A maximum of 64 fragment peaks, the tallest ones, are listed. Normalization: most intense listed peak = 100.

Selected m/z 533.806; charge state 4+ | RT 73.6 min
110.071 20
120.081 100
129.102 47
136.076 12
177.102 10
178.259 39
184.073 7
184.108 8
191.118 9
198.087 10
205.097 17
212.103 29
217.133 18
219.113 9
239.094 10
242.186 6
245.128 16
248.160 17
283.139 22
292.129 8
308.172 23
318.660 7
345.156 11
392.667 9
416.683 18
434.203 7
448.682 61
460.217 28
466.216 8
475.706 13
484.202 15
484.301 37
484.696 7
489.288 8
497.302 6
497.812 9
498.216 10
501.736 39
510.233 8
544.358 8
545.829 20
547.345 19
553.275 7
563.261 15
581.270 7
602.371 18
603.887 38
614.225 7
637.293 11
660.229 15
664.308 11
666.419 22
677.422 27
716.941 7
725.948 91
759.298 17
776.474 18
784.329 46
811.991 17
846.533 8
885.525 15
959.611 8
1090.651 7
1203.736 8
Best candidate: FGSAFATPFLVVRHQLLKT
How sure: 99%
Elemental formula: C102H158N26O24; Monoisotopic mass: 2131.1942 Da; Explained intensity: 47%; Bond coverage: 11 of 18; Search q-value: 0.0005; Source protein: Cytochrome c oxidase subunit 7C, mitochondrial (COX7C, P15954); Residues: 45-63; Order not shown by the fragments: F1-G2, V12-L17, K18-T19
Peak assignments: y(2)+ (248.16); y(8)++ (497.81); y(9)++ (547.35); y(10)++ (603.89); y(11)++ (677.42); y(12)++ (725.95); y(12)+++ (484.30); y(13)++ (776.47); y(14)++ (811.99); y(15)++ (885.53); b(2)+ (205.10); b(3)+ (292.13); b(5)+ (510.23); b(6)+ (581.27); y(12)-H2O++ (716.94); b(4)-H2O+ (345.16); b(6)-H2O+ (563.26); b(7)-H2O+ (664.31); a(2)+ (177.10); a(6)+ (553.28); int. AF-CO (191.12); int. PF-CO (217.13); int. AF (219.11); int. LK (242.19); int. PF (245.13); immonium H (110.07); immonium F (120.08)

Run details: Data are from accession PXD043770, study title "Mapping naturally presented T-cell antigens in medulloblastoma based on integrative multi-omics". Derived from Homo sapiens. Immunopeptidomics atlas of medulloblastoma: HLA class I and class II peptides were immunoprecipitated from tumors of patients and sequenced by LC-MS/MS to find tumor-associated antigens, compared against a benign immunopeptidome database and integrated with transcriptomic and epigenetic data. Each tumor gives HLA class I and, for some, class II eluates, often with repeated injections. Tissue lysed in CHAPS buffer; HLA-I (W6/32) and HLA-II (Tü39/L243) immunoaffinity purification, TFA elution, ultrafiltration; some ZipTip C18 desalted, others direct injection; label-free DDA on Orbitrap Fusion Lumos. Experimental condition: material: brain tumor tissue; clinical group: medulloblastoma; extract: HLA class II immunoprecipitation (Tü39 and L243). Note that the peptides were measured with no protease digestion. Instrument and fragmentation method: Orbitrap Fusion Lumos, HCD.